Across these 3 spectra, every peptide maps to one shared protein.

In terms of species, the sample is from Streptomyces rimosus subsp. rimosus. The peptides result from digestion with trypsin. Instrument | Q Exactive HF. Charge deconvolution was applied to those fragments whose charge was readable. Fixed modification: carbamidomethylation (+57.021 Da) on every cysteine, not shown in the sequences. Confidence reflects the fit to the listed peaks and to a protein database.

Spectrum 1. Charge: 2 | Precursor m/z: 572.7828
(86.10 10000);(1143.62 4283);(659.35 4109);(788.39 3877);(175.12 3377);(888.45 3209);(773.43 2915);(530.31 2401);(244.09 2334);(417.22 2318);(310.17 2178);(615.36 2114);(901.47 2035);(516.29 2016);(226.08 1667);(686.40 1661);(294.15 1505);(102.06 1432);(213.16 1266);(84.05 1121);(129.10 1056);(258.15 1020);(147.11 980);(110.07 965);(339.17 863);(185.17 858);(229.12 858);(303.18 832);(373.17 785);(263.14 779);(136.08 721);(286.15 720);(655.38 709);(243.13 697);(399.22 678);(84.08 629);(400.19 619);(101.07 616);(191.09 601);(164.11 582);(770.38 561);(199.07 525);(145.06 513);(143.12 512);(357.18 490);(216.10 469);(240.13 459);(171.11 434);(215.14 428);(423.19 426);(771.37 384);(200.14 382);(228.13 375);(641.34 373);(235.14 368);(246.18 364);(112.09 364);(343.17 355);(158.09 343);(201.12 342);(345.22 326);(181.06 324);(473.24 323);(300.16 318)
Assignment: ENLEELNQR (confidence 99%)
Matched peaks: y1 = 175.12; y2 = 303.18; y3 = 417.22; y4 = 530.31; y5 = 659.35; y6 = 788.39; y7 = 901.47; b2 = 244.09; b3 = 357.18; y1-NH3 = 158.09; y3-NH3 = 400.19; y5-H2O = 641.34; y6-H2O = 770.38; b2-H2O = 226.08; b3-H2O = 339.17; a1 = 102.06; a2 = 216.10; int(NL-CO) = 200.14; int(LE-CO) = 215.14; int(NL) = 228.13; int(LE) = 243.13; Imm-E-H2O = 84.05; Imm-L/I = 86.10; Imm-Q = 101.07; Imm-R-NH3 = 112.09

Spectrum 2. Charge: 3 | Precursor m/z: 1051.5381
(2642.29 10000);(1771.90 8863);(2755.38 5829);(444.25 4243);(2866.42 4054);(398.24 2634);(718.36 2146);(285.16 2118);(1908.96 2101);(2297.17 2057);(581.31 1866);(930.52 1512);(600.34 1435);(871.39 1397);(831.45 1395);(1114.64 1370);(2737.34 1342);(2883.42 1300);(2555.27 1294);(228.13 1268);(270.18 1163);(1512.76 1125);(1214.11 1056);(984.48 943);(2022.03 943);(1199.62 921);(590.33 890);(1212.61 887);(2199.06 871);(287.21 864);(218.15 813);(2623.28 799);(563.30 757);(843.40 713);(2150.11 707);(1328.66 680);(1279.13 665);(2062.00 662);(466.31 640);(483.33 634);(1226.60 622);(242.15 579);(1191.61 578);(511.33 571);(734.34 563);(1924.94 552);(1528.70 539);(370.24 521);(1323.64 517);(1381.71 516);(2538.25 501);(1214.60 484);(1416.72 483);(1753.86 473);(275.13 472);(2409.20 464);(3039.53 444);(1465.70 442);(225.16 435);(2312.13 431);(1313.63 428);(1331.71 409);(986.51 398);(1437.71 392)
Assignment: IGVQLSEEFQLHPEQSTDAIVIHHPEAK (confidence 99%)
Matched peaks: y2 = 218.15; y4 = 444.25; y5 = 581.31; y6 = 718.36; y7 = 831.45; y8 = 930.52; y10 = 1114.64; y16 = 1771.90; y17 = 1908.96; y18 = 2022.03; y19 = 2150.11; y20 = 2297.17; y22 = 2555.27; y23 = 2642.29; y24 = 2755.38; y25 = 2883.42; y27 = 3039.53; b3 = 270.18; b4 = 398.24; b5 = 511.33; b12 = 1381.71; y5-H2O = 563.30; y21-NH3 = 2409.20; y22-NH3 = 2538.25; y24-H2O = 2737.34; y25-NH3 = 2866.42; a4 = 370.24; a5 = 483.33; int(VQ) = 228.13; int(QL) = 242.15; int(HH) = 275.13; int(GVQ) = 285.16

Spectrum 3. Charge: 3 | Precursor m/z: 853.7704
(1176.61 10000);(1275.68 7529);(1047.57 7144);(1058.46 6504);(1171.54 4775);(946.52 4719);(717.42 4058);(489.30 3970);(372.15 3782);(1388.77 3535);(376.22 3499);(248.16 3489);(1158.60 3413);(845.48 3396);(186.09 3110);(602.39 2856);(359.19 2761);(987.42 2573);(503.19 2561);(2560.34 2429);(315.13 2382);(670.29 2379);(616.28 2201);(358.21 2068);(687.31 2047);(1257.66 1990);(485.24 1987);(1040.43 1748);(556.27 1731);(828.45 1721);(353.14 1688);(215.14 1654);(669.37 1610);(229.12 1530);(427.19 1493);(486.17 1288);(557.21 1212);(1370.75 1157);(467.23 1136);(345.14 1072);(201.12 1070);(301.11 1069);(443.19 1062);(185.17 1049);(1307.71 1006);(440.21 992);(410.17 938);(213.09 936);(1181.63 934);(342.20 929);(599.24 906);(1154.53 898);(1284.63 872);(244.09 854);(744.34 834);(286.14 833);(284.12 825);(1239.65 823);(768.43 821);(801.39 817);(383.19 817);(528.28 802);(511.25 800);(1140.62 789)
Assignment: NAEGMIAGGADALLVETTQDLLQTK (confidence 99%)
Matched peaks: y2 = 248.16; y3 = 376.22; y4 = 489.30; y5 = 602.39; y6 = 717.42; y7 = 845.48; y8 = 946.52; y9 = 1047.57; y10 = 1176.61; y11 = 1275.68; y12 = 1388.77; b2 = 186.09; b3 = 315.13; b4 = 372.15; b5 = 503.19; b6 = 616.28; b7 = 687.31; b8 = 744.34; b11 = 987.42; b12 = 1058.46; b13 = 1171.54; b14 = 1284.63; y3-H2O = 358.21; y3-NH3 = 359.19; y7-NH3 = 828.45; y10-H2O = 1158.60; y11-H2O = 1257.66; y12-H2O = 1370.75; b5-NH3 = 486.17; b7-NH3 = 670.29; b13-NH3 = 1154.53; int(VE-CO) = 201.12; int(VE) = 229.12; int(QD) = 244.09; int(GGAD) = 301.11; int(LVE) = 342.20; int(TQD) = 345.14

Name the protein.
Methionine synthase (metH, A0ABY3Z9Q1).

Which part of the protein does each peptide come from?
NAEGMIAGGADALLVETTQDLLQTK (156-180), ENLEELNQR (803-811), IGVQLSEEFQLHPEQSTDAIVIHHPEAK (1137-1164).

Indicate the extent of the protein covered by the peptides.
covered=62; length=1169 residues; coverage=5%